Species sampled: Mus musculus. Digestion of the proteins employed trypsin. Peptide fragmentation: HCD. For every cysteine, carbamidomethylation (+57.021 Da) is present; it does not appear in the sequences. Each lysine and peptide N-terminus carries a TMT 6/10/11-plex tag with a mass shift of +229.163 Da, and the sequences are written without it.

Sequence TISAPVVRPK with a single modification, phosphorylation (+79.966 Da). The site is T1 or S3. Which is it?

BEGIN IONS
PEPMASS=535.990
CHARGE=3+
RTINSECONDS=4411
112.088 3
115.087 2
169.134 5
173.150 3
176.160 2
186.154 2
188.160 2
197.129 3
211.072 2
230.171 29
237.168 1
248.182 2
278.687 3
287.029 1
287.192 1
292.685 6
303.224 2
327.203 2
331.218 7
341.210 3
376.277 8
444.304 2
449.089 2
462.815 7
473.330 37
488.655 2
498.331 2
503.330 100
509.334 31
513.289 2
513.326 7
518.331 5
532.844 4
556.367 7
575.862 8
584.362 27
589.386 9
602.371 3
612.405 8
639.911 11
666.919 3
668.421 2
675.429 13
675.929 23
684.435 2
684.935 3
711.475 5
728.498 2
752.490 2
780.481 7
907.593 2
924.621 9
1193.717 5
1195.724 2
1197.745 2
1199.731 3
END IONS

TIS[+79.9663]APVVRPK, with S3 as the site. When tested against b1 at 331.218 and b2 at 444.304, the placement at S3 holds and the placement at T1 does not.

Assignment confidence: very strong
Labelled peaks: 112.088 [immonium R-NH3], 169.134 [internal-PV-CO], 197.129 [internal-PV], 230.171 [whole tag], 237.168 [y2 2+], 303.224 [a1], 331.218 [b1], 376.277 [y1], 444.304 [b2], 462.815 [y6 2+], 473.330 [y2], 498.331 [y7 2+], 503.330 [prec-H3PO4 3+], 513.326 [b3-H3PO4], 518.331 [b8-H3PO4 2+], 532.844 [y8-H3PO4 2+], 584.362 [b4-H3PO4], 589.386 [y9-H3PO4 2+], 612.405 [y3-NH3], 711.475 [y4-NH3], 728.498 [y4], 780.481 [b6-H3PO4], 907.593 [y6-NH3], 924.621 [y6]